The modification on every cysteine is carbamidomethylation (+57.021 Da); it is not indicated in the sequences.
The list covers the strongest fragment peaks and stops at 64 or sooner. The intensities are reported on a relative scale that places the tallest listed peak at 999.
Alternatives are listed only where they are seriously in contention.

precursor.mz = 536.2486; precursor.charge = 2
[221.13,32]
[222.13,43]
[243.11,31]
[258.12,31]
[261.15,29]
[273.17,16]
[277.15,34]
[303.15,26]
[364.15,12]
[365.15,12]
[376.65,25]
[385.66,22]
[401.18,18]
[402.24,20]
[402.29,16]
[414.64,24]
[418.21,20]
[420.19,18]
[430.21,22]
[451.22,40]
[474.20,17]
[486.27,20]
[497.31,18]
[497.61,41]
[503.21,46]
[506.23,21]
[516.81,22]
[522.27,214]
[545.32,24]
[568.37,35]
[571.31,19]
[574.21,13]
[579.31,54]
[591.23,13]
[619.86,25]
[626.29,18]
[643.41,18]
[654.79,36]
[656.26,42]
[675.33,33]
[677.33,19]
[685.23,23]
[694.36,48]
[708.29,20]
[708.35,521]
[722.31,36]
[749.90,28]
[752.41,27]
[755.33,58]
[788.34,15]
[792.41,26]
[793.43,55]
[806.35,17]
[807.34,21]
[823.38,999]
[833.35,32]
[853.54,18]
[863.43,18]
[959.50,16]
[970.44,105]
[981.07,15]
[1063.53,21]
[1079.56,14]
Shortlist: {"TFDWAEFR": "99%"}
PTMs: none; Chemical formula: C51H66N12O14; Calculated mass: 1070.4821 Da; Precursor error: +0.5 ppm; Matched intensity: 58%; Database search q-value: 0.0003; Protein: Myosin phosphatase Rho-interacting protein (MPRIP, Q6WCQ1); Position in protein: 542-549; Precursor neutral mass: 1070.483 Da; Order not fixed by the main ion series: E6-R8
Assignments: 451.22 [y3], 522.27 [y4], 708.35 [y5], 823.38 [y6], 970.44 [y7], 364.15 [b3], 806.35 [y6-NH3], 221.13 [a2], 258.12 [internal-WA]

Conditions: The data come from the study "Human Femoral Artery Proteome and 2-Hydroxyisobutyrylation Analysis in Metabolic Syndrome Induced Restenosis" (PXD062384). Sample organism: Homo sapiens. Proteolysis: trypsin. MS used: timsTOF Pro. Charge deconvolution was applied to those fragments whose charge was readable.